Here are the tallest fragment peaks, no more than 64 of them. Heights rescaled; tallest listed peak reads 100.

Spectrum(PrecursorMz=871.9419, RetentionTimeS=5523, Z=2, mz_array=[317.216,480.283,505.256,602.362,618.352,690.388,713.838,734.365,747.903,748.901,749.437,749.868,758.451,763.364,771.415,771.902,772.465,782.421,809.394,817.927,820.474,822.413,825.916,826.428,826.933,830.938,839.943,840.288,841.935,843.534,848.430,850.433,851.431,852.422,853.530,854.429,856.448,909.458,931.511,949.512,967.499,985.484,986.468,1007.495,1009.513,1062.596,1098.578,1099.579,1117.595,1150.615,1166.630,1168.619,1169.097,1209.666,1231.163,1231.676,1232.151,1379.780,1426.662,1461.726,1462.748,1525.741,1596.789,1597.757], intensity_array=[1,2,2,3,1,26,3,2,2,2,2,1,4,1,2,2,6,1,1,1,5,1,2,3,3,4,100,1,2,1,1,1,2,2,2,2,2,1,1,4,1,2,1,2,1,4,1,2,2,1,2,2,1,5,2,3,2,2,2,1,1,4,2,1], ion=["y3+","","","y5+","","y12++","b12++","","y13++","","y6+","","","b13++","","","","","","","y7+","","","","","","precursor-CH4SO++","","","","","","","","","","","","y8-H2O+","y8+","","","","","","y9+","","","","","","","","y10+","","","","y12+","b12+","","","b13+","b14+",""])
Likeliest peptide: M[+15.9949]TDGLFLEAFREVAK - 0.99
Mods: oxidation on M1; Molecular formula: C78H123N19O24S; Precursor mass error: -1.0 ppm; Intensity explained: 65%; Cleavages seen: 11 of 14; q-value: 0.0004; Observed mass: 1741.869 Da; Order taken from the database: M1-T2, G4-L5, R11-E12

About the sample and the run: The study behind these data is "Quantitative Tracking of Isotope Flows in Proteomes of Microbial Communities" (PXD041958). Chemoautotrophic acid mine drainage biofilms grown in laboratory bioreactors with (15NH4)2SO4 as nitrogen source; whole-cell protein extract digested and analysed by LC-MS/MS on an LTQ Orbitrap Velos with Orbitrap MS2. Conditions of this sample: organism: acid mine drainage microbial community; material: biofilm; time: time point 0; setting: laboratory bioreactor, 40 °C, aerobic. Digestion: trypsin. MS2 spectra: CID, acquired on LTQ Orbitrap Velos.